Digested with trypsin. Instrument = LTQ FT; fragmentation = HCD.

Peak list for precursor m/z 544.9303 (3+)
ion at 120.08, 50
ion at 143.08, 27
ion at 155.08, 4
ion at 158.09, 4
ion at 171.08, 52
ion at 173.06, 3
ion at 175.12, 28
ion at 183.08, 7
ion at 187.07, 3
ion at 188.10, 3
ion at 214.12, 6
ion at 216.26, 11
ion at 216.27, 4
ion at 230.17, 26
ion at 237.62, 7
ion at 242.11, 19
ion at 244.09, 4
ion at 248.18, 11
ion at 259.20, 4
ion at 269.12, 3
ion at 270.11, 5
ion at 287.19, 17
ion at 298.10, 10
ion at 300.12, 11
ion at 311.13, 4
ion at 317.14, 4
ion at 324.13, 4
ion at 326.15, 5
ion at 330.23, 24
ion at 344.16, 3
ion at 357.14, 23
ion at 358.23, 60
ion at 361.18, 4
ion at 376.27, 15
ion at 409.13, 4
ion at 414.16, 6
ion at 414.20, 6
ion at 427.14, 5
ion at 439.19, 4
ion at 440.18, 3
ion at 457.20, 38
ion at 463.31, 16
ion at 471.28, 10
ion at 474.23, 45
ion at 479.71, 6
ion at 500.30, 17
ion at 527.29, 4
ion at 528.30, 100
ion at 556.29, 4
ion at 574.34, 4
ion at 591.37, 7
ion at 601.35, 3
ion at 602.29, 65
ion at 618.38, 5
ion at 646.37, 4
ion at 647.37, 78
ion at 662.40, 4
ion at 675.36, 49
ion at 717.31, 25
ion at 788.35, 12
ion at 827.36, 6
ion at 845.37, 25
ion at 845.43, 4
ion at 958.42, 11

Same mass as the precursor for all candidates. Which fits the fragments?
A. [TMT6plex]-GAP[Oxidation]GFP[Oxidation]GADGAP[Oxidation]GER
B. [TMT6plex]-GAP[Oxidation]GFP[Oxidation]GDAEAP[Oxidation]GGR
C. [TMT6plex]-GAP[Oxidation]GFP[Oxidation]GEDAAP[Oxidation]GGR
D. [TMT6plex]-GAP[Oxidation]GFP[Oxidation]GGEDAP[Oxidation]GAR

Answer: A ([TMT6plex]-GAP[Oxidation]GFP[Oxidation]GADGAP[Oxidation]GER). Per candidate, the matched b and y ions number 16 for A, 12 for B, 11 for C and 12 for D.

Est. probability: 90%
Peaks accounted for:
| m/z | ion |
|---|---|
| 175.12 | y1 |
| 361.18 | y3 |
| 474.23 | y4 |
| 237.62 | y4 2+ |
| 602.29 | y6 |
| 717.31 | y7 |
| 788.35 | y8 |
| 845.37 | y9 |
| 958.42 | y10 |
| 479.71 | y10 2+ |
| 287.19 | b1 |
| 358.23 | b2 |
| 471.28 | b3 |
| 528.30 | b4 |
| 675.36 | b5 |
| 845.43 | b7 |
| 158.09 | y1-NH3 |
| 344.16 | y3-NH3 |
| 457.20 | y4-NH3 |
| 827.36 | y9-H2O |
| 259.20 | a1 |
| 330.23 | a2 |
| 500.30 | a4 |
| 647.37 | a5 |
| 143.08 | int(P[Oxidation]G-CO) |
| 171.08 | int(P[Oxidation]G) |
| 173.06 | int(DG) |
| 187.07 | int(AD) |
| 242.11 | int(AP[Oxidation]G) |
| 244.09 | int(GAD) |
| 300.12 | int(P[Oxidation]GE) |
| 357.14 | int(P[Oxidation]GAD) |
| 414.16 | int(P[Oxidation]GADG) |
| 120.08 | Imm-F |
| 230.17 | cleaved tag |